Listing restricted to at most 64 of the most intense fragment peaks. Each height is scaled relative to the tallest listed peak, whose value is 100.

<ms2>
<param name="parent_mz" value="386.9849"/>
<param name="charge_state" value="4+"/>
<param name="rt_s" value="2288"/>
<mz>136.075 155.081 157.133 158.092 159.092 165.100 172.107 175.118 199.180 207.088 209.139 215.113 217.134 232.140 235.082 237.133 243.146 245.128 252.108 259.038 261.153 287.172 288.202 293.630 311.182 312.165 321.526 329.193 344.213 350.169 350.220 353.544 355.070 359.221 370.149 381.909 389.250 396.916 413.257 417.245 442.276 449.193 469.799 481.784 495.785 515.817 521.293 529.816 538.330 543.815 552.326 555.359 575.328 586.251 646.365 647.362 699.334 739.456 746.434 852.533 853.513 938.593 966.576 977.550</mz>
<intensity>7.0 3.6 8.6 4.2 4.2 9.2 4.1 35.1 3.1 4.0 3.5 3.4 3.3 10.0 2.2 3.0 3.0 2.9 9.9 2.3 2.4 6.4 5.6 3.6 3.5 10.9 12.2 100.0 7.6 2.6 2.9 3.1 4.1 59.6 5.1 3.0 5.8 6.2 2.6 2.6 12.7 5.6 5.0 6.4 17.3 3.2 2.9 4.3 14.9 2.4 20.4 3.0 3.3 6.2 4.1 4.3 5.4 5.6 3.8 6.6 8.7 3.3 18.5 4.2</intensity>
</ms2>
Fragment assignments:
internal-PG: 155.081
y1-NH3: 158.092
y3²⁺: 165.100
y1: 175.118
y2-NH3: 215.113
internal-PF-CO: 217.134
y2: 232.140
b2-NH3: 235.082
internal-PF: 245.128
b2: 252.108
b4²⁺: 261.153
y3-H2O: 311.182
y3-NH3: 312.165
y3: 329.193
y4: 442.276
b8²⁺: 495.785
b4: 521.293
y5-NH3: 538.330
b9-NH3²⁺: 543.815
b9²⁺: 552.326
y5: 555.359
b6: 746.434
Suggested sequence: HNIRPKPFIIPGR, confident
PTMs: none | Elemental formula: C72H117N23O15 | Monoisotopic mass: 1543.9100 Da | Error: +0.4 ppm | Intensity explained: 51% | Cleavages seen: 8 of 12 | Precursor neutral mass: 1543.910 Da | Order not fixed by the main ion series: H1-N2, I3-R4, P5-K6, P7-F8

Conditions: organism=Mus musculus. The proteins were cleaved with trypsin. Spectra were recorded on Orbitrap Fusion Lumos using HCD fragmentation.